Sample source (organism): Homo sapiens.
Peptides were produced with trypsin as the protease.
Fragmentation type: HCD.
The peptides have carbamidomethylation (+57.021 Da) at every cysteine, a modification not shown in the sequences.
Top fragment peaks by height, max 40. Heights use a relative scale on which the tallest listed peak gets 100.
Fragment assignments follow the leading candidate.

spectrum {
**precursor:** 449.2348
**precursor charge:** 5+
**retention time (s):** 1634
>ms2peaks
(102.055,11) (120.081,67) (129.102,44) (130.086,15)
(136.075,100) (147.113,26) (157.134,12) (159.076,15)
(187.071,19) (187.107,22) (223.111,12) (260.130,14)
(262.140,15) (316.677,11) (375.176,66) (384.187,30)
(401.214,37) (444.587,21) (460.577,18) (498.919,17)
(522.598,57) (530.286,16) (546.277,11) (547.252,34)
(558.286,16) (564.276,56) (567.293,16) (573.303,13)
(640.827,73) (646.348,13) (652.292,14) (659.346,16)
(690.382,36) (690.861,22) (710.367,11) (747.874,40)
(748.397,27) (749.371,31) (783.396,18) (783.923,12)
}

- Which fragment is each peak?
  imm(E) 102.055
imm(F) 120.081
y1-H2O 129.102
y1-NH3 130.086
imm(Y) 136.075
y1 147.113
internal GT 159.076
internal AD 187.071
y2 262.140
b4-NH3 384.187
b4 401.214
y11³⁺ 460.577
y12³⁺ 498.919
y13³⁺ 522.598
b5-NH3 547.252
y9-H2O²⁺ 558.286
b5 564.276
y9²⁺ 567.293
y10²⁺ 640.827
b6-H2O 659.346
y12²⁺ 747.874
b7 748.397
y13²⁺ 783.396

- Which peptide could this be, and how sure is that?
  KGTNYLADVFEKKDKNEDK (very high)